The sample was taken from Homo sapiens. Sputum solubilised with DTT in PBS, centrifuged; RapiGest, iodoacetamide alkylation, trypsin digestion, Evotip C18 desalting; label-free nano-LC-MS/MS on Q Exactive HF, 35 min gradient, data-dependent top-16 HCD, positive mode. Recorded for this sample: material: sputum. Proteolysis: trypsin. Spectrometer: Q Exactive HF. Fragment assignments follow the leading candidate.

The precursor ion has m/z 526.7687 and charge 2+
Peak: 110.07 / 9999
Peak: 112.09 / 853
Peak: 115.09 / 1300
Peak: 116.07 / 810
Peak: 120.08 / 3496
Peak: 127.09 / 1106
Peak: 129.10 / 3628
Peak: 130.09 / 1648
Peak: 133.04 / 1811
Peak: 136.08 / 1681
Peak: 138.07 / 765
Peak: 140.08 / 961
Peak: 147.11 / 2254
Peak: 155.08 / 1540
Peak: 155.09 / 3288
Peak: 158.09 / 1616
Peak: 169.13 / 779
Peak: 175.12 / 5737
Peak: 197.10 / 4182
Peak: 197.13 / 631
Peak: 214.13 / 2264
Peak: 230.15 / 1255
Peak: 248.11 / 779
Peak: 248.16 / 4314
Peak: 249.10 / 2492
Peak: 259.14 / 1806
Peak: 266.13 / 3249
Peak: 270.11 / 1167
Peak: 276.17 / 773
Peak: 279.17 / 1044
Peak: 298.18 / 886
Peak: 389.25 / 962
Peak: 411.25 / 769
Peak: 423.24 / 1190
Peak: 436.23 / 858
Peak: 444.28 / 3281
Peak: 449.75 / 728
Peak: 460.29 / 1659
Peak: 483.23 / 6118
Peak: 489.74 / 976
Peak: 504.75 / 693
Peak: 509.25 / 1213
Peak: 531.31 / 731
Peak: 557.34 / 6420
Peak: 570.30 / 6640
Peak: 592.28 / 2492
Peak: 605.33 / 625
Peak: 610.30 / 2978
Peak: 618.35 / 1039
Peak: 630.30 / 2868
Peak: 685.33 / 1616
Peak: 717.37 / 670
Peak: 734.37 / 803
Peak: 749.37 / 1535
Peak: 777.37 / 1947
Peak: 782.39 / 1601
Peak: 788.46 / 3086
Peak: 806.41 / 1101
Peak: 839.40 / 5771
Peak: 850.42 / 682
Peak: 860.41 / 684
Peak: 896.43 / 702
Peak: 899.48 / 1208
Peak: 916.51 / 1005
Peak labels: y1 +R (175.12), y2 +T (276.17), y3 +F (423.24), y4 +F (570.30), y5 +D (685.33), y6 +P (782.39), y7 +G (839.40), b2 +GR (214.13), b5 +GPD (483.23), b6 +F (630.30), b7 +F (777.37), y1-NH3 (158.09), y2-NH3 (259.14), y8-NH3 2+ (489.74), b2-NH3 (197.10), b8-H2O (860.41), a7 (749.37), internal-GPD (270.11), Imm-R-NH3 (112.09), Imm-F (120.08)
Proposed peptide: GRGPDFFTR, high
Modifications: none; Elemental formula: C47H69N15O13; Calculated monoisotopic mass: 1051.5199 Da; Intensity explained: 40%; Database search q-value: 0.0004; Species: Homo sapiens; Neutral mass: 1051.523 Da; Cleavage: one end was not made by the enzyme; Residues the ladder does not order: G1-R2